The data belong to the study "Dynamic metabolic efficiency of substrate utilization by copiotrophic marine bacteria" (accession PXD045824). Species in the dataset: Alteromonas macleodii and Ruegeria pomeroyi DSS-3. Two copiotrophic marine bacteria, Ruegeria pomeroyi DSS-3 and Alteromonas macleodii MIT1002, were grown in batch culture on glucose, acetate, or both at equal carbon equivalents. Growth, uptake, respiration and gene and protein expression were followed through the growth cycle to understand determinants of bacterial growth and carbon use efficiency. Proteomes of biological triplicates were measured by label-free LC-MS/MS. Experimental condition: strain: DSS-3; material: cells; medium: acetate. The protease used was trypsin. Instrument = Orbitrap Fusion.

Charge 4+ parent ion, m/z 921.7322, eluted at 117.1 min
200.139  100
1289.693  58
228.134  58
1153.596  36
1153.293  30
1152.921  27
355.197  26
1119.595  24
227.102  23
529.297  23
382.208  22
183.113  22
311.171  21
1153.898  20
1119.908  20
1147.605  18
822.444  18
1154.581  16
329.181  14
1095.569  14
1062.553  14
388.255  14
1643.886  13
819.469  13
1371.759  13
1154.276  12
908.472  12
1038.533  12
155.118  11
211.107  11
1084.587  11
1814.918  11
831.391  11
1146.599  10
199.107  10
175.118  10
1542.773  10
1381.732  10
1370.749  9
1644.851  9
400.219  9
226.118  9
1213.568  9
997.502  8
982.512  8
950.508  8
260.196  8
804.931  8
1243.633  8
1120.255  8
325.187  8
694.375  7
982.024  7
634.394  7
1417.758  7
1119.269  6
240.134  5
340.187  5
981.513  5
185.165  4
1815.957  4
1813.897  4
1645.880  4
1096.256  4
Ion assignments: 260.20: y2, 388.26: y4, 634.39: y6, 819.47: y8, 950.51: y9, 1289.69: y12, 1643.89: y15, 822.44: y15++, 1814.92: y17, 981.51: y18++, 1038.53: y19++, 1062.55: y30+++, 1095.57: y31+++, 1119.27: y32+++, 1152.92: y33+++, 228.13: b2, 329.18: b3, 400.22: b4, 1381.73: b14, 804.93: b16++, 211.11: b2-NH3, 311.17: b3-H2O, 382.21: b4-H2O, 200.14: a2, 199.11: int(PE-CO), 227.10: int(PE), 340.19: int(PEI), 355.20: int(PEK), 694.38: int(PEKPEI), 1119.60: y32+++ iso1
Peptide: NLTAVGARPLATTDNLNFGNPEKPEIMGQFVGAIK
Assignment confidence: 90%
Other contenders: none found
PTMs: none
Elemental formula: C163H263N45O50S
Error: -3.9 ppm
Explained intensity: 59%
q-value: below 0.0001
Species: Ruegeria pomeroyi
Neutral mass: 3682.900 Da